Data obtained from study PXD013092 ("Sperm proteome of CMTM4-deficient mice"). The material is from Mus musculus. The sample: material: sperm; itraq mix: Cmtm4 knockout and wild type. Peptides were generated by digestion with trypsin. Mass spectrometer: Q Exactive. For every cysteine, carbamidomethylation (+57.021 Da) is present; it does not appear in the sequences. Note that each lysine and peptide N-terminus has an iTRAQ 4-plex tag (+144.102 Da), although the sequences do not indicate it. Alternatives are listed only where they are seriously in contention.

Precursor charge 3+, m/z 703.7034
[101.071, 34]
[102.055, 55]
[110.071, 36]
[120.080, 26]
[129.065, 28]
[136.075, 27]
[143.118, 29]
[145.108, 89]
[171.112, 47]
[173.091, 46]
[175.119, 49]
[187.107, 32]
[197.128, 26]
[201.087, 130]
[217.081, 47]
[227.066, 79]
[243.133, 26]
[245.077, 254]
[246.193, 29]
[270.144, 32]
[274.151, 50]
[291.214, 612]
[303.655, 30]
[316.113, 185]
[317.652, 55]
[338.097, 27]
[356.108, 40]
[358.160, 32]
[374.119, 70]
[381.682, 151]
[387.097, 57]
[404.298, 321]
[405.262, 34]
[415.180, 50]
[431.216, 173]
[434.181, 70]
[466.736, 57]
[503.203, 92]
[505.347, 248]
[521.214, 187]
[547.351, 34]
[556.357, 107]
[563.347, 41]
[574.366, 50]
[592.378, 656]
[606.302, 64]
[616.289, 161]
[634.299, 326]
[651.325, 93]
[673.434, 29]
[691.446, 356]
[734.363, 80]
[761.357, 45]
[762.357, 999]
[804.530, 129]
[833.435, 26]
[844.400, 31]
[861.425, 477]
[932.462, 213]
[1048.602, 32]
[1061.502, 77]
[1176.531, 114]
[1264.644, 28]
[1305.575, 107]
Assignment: ECSLQVAEDELVSTLK, almost certain
Theoretical neutral mass: 2108.0915 Da
Bonds covered: 15 of 15
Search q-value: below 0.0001
Peak assignments:
[101.071, 34] immonium Q
[102.055, 55] immonium E
[110.071, 36] ?
[120.080, 26] ?
[129.065, 28] ?
[136.075, 27] ?
[143.118, 29] internal-VA-CO
[145.108, 89] intact tag
[171.112, 47] internal-VA
[173.091, 46] internal-AE-CO
[175.119, 49] ?
[187.107, 32] internal-VS
[197.128, 26] ?
[201.087, 130] internal-AE
[217.081, 47] internal-ED-CO
[227.066, 79] internal-ED-H2O
[243.133, 26] internal-EL
[245.077, 254] internal-ED
[246.193, 29] ?
[270.144, 32] ?
[274.151, 50] b1
[291.214, 612] y1
[303.655, 30] ?
[316.113, 185] internal-AED
[317.652, 55] ?
[338.097, 27] ?
[356.108, 40] internal-EDE-H2O
[358.160, 32] internal-DEL
[374.119, 70] internal-EDE
[381.682, 151] ?
[387.097, 57] ?
[404.298, 321] y2
[405.262, 34] ?
[415.180, 50] internal-VAED
[431.216, 173] ?
[434.181, 70] b2
[466.736, 57] ?
[503.203, 92] b3-H2O
[505.347, 248] y3
[521.214, 187] b3
[547.351, 34] ?
[556.357, 107] ?
[563.347, 41] ?
[574.366, 50] y4-H2O
[592.378, 656] y4
[606.302, 64] a4
[616.289, 161] b4-H2O
[634.299, 326] b4
[651.325, 93] ?
[673.434, 29] y5-H2O
[691.446, 356] y5
[734.363, 80] a5
[761.357, 45] ?
[762.357, 999] b5
[804.530, 129] y6
[833.435, 26] a6
[844.400, 31] b6-NH3
[861.425, 477] b6
[932.462, 213] b7
[1048.602, 32] y8
[1061.502, 77] b8
[1176.531, 114] b9
[1264.644, 28] ?
[1305.575, 107] b10